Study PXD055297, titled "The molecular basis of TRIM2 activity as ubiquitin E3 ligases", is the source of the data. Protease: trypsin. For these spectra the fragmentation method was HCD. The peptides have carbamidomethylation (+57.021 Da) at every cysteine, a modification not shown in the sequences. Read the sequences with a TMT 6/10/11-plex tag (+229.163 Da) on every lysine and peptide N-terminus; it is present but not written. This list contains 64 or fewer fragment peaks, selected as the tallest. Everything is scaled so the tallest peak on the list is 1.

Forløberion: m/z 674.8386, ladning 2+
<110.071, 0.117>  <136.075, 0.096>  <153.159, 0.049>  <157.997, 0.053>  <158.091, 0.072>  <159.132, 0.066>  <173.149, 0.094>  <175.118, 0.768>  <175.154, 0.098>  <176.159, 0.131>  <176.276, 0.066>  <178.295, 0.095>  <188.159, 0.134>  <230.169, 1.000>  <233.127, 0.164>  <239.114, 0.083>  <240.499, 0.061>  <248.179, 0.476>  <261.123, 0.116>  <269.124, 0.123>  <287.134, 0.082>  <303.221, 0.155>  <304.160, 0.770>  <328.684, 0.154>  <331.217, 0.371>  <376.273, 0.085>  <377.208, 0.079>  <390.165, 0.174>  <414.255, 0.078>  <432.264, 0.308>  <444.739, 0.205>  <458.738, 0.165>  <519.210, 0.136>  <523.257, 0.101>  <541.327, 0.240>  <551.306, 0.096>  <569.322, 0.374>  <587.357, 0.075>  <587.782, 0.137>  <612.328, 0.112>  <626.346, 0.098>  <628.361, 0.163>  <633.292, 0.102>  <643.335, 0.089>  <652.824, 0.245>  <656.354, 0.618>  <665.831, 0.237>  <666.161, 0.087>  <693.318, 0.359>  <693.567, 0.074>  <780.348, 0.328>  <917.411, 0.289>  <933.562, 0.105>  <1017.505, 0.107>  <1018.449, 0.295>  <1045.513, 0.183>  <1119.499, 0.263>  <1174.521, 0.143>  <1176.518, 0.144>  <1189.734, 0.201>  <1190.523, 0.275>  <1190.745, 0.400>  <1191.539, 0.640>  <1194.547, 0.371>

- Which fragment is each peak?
  y1+ +R at 175.118; y2+ +E at 304.160; y5+ +PYE at 693.318; y6+ +S at 780.348; y7+ +H at 917.411; y8+ +T at 1018.449; b1+ +T at 331.217; b2+ +T at 432.264; b3+ +H at 569.322; b4+ +S at 656.354; b4++ at 328.684; b5++ +P at 377.208; b6++ +Y at 458.738; b7+ +E at 1045.513; b7++ at 523.257; b8++ +E at 587.782; y1-NH3+ at 158.091; y2-NH3+ at 287.134; b2-H2O+ at 414.255; b3-H2O+ at 551.306; a1+ at 303.221; a3+ at 541.327; a4+ at 628.361; precursor-H2O++ at 665.831; PY-CO internal at 233.127; TH internal at 239.114; PY internal at 261.123; PYE internal at 390.165; PYEE internal at 519.210; Imm-H at 110.071; Imm-Y at 136.075; intact tag at 230.169

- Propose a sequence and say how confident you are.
  TTHSPYEER (99%)

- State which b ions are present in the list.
  b1, b2, b3, b4, b5, b6, b7 and b8.

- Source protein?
  Putative RNA-binding protein 15B (RBM15B, Q8NDT2, Homo sapiens), residues 606 to 614 (other genes whose proteins hold it: 1).

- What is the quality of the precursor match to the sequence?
  By calculation the m/z is 674.8384, which means an error of +0.3 ppm.